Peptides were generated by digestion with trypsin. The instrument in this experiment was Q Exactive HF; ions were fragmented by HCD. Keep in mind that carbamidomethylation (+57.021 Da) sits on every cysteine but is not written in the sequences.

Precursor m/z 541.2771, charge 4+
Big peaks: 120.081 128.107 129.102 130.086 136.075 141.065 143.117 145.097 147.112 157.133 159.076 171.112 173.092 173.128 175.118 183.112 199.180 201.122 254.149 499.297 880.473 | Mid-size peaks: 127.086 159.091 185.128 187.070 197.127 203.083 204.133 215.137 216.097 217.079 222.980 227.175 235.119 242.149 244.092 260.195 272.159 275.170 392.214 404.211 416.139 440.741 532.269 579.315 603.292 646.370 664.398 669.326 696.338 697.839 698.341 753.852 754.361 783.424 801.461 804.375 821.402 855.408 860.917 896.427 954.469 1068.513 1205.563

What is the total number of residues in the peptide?
20 residues.

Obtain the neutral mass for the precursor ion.
From (m/z − 1.00728) × 4 we get 2161.079 Da.

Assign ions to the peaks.
y1 +K 147.112, y2 +G 204.133, y3 +A 275.170, y4 +E 404.211, y5 +Q 532.269, y6 +H 669.326, y7 +W 855.408, y8 +V 954.469, y9 +N 1068.513, y10 +H 1205.563, y10++ 603.292, y12++ +SV 696.338, y13++ +D 753.852, y14++ +T 804.375, y15++ +L 860.917, y16++ +A 896.427, b2 +VT 201.122, b3 +A 272.159, y1-H2O 129.102, y1-NH3 130.086, b2-H2O 183.112, b3-H2O 254.149, a2 173.128, internal AVA 242.149, W immonium 159.091

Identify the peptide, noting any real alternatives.
VTAVALTDSVHNVWHQEAGK [0.99]

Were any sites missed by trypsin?
None present.